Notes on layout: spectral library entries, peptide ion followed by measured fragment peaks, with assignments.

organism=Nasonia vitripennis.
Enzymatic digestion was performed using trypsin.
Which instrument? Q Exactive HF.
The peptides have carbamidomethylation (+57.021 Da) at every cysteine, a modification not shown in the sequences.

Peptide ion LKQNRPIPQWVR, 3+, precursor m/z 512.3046
110.071: 31
120.081: 39
129.102: 100
130.086: 9
136.076: 54
141.066: 8
143.118: 9
147.113: 20
157.133: 16
159.113: 6
169.060: 7
169.134: 7
175.119: 24 (y(1))
183.148: 7
186.088: 7
197.128: 6
199.107: 7
200.140: 7
212.103: 16
227.102: 7
228.124: 10
233.132: 12
233.164: 6
242.186: 9 (b(2))
261.662: 6
285.134: 7
341.191: 7
386.176: 11
420.696: 31
429.193: 7
474.608: 7 (y(11)+++)
474.942: 7 (y(11)+++ isotope)
480.259: 6
496.260: 7
504.257: 18
522.313: 32
542.268: 8
583.332: 15 (y(9)++)
593.269: 6
594.285: 15
596.317: 8
614.288: 20
638.851: 12 (y(10)-NH3++)
647.362: 84 (y(10)++)
651.325: 16
665.342: 6
667.339: 8
676.347: 13
685.376: 19 (y(5))
688.390: 10
693.357: 19
711.411: 19 (y(11)++)
711.910: 20 (y(11)++ isotope)
722.308: 26
743.328: 12
762.377: 10
767.414: 9
835.451: 8
836.468: 7
840.383: 31
885.367: 14
886.394: 7
895.511: 7 (y(7))
922.504: 7
Confidence in the match: confident, 99%

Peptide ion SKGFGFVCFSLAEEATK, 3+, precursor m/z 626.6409
130.086: 11 (y(1)-NH3)
133.043: 28 (Imm-C(cam))
136.075: 32
143.117: 9
147.112: 18 (y(1))
157.133: 10 (LA-CO internal)
173.092: 8 (AT internal)
173.128: 23 (SL-CO internal)
175.118: 13
185.128: 9 (LA internal)
185.164: 9
187.143: 8
201.086: 11 (AE internal)
201.122: 28 (SL internal)
205.097: 8 (GF internal)
215.138: 14
216.134: 12 (b(2))
219.149: 15
229.117: 17
233.163: 5
235.108: 5 (FS internal)
243.133: 5
248.160: 14 (y(2))
260.105: 9 (VC internal)
262.118: 5 (GFG internal)
280.110: 17 (CF-CO internal)
298.663: 7
299.138: 11
308.106: 8 (CF internal)
319.197: 19 (y(3))
330.128: 12 (AEE internal)
348.194: 8
377.127: 10 (CFS-H2O internal)
381.193: 9
395.136: 5 (CFS internal)
409.185: 9 (GFGF internal)
430.222: 10
448.240: 14 (y(4))
508.254: 10
569.261: 9 (y(10)-H2O++)
577.281: 33 (y(5))
624.311: 32 (b(6))
632.313: 11
648.318: 100 (y(6))
703.348: 22
705.364: 10 (b(7)-H2O)
723.384: 33 (b(7))
761.401: 52 (y(7))
792.401: 9
816.426: 11
825.430: 9
830.422: 8 (y(8)-H2O)
848.433: 77 (y(8))
850.427: 10
883.415: 19 (b(8))
884.405: 13
887.456: 9
927.461: 19
991.521: 9
995.502: 36 (y(9))
1030.473: 5 (b(9))
1100.506: 10
1117.500: 8 (b(10))
1155.523: 14 (y(10))
Confidence in the match: confident, 99%